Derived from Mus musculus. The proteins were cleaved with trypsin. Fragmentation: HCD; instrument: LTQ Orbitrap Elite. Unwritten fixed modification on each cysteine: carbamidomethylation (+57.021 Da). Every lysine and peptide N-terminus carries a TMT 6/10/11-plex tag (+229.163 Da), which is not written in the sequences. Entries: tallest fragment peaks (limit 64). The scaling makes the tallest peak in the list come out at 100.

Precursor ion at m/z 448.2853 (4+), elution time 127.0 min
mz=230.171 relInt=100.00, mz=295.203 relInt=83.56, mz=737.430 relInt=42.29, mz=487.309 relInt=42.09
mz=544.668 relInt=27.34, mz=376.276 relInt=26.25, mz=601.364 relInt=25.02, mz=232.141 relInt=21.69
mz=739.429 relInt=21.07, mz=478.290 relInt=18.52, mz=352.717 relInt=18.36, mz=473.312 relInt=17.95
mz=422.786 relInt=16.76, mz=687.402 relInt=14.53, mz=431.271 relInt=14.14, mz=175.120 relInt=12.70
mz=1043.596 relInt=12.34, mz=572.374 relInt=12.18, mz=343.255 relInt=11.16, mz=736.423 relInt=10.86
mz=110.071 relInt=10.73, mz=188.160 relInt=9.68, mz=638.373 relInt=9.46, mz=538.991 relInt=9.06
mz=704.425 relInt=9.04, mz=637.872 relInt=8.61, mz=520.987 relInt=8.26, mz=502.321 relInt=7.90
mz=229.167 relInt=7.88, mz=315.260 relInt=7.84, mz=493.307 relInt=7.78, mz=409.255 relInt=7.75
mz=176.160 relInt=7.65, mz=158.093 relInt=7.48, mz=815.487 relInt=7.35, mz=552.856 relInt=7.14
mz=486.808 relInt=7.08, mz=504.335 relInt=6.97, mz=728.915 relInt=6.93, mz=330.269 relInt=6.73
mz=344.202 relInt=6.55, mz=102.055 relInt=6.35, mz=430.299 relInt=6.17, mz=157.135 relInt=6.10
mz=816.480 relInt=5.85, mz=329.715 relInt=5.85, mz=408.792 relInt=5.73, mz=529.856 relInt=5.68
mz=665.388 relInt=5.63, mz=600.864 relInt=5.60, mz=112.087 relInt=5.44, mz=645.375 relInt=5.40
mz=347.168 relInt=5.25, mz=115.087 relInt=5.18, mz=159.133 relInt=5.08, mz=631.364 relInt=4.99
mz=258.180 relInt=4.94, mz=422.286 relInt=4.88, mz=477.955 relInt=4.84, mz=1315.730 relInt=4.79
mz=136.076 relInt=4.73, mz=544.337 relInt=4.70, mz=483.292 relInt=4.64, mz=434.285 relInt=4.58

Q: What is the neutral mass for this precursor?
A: 1789.112 Da, the result of (m/z minus 1.00728) times 4.

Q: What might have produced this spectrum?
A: LSGKEIN(deam)GRK, 99%

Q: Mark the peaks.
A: imm. E = 102.055, imm. R-NH3 = 112.087, whole tag = 230.171, y_2-NH3(2+) = 258.180, y_3(2+) = 295.203, a_1 = 315.260, b_1 = 343.255, y_4-NH3(2+) = 344.202, y_4(2+) = 352.717, y_1 = 376.276, y_5(2+) = 409.255, b_4(2+) = 422.786, y_9(3+) = 483.292, b_3 = 487.309, SGK internal = 502.321, y_3-NH3 = 572.374, b_7(2+) = 601.364, SGKE internal = 631.364, y_4-NH3 = 687.402, y_4 = 704.425

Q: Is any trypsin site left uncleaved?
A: 2 altogether: after K4 and R9.